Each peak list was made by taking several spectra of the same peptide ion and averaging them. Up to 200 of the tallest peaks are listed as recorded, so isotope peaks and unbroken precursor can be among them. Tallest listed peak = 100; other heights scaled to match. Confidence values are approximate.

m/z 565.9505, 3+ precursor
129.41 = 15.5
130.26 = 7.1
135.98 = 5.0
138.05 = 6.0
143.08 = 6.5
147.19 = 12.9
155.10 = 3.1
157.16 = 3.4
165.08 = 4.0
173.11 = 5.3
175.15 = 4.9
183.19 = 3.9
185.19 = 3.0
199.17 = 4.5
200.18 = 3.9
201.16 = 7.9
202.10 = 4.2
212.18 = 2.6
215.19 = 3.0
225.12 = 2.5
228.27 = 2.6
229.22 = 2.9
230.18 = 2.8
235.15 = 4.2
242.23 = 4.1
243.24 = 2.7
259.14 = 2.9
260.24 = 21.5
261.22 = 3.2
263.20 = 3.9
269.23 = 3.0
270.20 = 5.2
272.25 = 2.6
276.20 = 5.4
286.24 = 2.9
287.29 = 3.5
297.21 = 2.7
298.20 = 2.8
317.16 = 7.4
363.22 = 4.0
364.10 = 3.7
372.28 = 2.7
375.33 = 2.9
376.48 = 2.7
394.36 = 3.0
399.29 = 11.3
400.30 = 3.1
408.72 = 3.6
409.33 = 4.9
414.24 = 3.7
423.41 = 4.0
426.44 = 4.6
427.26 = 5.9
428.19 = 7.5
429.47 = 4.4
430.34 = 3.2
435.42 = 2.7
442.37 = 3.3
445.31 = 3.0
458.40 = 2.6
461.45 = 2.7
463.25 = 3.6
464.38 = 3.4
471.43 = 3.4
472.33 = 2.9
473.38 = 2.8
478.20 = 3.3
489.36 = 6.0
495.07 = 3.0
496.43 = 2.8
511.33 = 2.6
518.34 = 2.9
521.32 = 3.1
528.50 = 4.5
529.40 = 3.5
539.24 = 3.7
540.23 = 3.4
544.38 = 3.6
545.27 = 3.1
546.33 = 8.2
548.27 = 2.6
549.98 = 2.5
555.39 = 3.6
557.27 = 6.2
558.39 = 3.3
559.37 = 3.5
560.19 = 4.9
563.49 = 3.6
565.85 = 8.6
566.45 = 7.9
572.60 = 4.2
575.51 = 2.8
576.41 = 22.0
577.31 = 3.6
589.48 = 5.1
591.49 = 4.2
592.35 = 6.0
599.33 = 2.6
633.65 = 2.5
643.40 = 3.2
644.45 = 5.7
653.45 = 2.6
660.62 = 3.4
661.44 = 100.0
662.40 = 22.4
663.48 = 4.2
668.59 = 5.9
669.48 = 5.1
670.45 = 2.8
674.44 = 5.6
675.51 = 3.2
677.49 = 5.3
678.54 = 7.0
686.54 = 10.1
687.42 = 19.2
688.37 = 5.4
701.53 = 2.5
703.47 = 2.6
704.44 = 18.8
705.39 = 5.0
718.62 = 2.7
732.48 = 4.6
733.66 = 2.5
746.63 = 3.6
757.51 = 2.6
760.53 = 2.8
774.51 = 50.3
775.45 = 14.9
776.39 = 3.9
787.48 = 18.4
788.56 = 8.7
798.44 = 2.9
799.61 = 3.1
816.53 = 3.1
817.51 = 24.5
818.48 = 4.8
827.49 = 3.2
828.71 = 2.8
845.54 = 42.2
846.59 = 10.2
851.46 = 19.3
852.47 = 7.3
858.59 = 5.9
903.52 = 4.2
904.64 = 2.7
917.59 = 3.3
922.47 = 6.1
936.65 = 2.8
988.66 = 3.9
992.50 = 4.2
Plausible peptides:
* RLEFDLAM[Oxidation]QSNDLK (confident, 99%)
Modifications: oxidation on M8; Formula: C72H118N20O25S; Monoisotopic mass: 1694.8298 Da; Share of listed intensity explained: 41%; Residues the ladder does not order: R1-E3, D5-L6
What each peak is: y1 at 147.19, y2 at 260.24, y3 at 375.33, y4 at 489.36, y5 at 576.41, y6 at 704.44, y7 at 851.46, y8 at 922.47, b3 at 399.29, b4 at 546.33, b6 at 774.51, b7 at 845.54, y6-NH3 at 687.42, a7 at 817.51, b5 or b11²⁺ at 661.44, b3 M+1 at 400.30, y5 M+1 at 577.31, y6-NH3 M+1 at 688.37, y6 M+1 at 705.39, b7 M+1 at 846.59, y7 M+1 at 852.47

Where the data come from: The biological source of the sample is Zea mays. Peptides were fragmented with HCD. Fragments were measured at unit resolution, so match them within 0.5 m/z.